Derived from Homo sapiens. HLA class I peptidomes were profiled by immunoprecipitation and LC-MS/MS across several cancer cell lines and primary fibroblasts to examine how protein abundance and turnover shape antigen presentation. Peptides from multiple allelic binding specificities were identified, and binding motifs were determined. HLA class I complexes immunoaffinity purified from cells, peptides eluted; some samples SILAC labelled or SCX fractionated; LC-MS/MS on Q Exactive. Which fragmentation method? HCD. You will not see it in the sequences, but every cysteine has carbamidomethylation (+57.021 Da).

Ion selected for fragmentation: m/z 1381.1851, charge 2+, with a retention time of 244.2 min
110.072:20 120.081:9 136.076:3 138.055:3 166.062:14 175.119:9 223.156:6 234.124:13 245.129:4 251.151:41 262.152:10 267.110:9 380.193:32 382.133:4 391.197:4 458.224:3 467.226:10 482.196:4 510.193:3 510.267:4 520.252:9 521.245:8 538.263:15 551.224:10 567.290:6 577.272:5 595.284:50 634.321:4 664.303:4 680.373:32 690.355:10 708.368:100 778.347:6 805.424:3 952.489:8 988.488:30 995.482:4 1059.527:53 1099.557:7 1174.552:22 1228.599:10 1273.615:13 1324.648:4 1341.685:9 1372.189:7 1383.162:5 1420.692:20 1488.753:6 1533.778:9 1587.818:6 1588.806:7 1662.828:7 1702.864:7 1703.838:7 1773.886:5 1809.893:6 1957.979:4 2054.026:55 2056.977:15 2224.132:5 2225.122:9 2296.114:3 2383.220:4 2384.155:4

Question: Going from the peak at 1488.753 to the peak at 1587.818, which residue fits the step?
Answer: Gap: 99.065 | Match: valine (V) | Residue mass: 99.068

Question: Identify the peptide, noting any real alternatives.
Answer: IHESAGLPFFEIFVDAPLNICESR
Estimated confidence: 99%

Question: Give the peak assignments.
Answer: {"imm. H": 110.072, "imm. F": 120.081, "y1": 175.119, "a2": 223.156, "PF internal": 245.129, "b2": 251.151, "y2": 262.152, "HE internal": 267.110, "b3": 380.193, "y3": 391.197, "b4": 467.226, "a5": 510.267, "b5-H2O": 520.252, "b5": 538.263, "y4": 551.224, "a6": 567.290, "b6-H2O": 577.272, "b6": 595.284, "PFFEI internal": 634.321, "y5": 664.303, "a7": 680.373, "b7-H2O": 690.355, "b7": 708.368, "y6": 778.347, "b8": 805.424, "b9": 952.489, "y8": 988.488, "y9": 1059.527, "b10": 1099.557, "y10": 1174.552, "b11": 1228.599, "y11": 1273.615, "y23++": 1324.648, "b12": 1341.685, "parent-H2O++": 1372.189, "y12": 1420.692, "b13": 1488.753, "y13": 1533.778, "b14": 1587.818, "y14": 1662.828, "b15": 1702.864, "b16": 1773.886, "y15": 1809.893, "y19": 2224.132, "y19 isotope": 2225.122}

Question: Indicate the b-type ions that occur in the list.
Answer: b2, b3, b4, b5, b6, b7, b8, b9, b10, b11, b12, b13, b14, b15 and b16.

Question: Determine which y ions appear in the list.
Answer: y1, y2, y3, y4, y5, y6, y8, y9, y10, y11, y12, y13, y14, y15, y19 and y23.

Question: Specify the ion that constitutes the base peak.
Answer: The m/z 708.368 peak is b7, meaning the first 7 residues (IHESAGL), charge 1+.

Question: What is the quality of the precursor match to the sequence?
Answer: We calculate m/z 1381.1863, so the error is -0.9 ppm.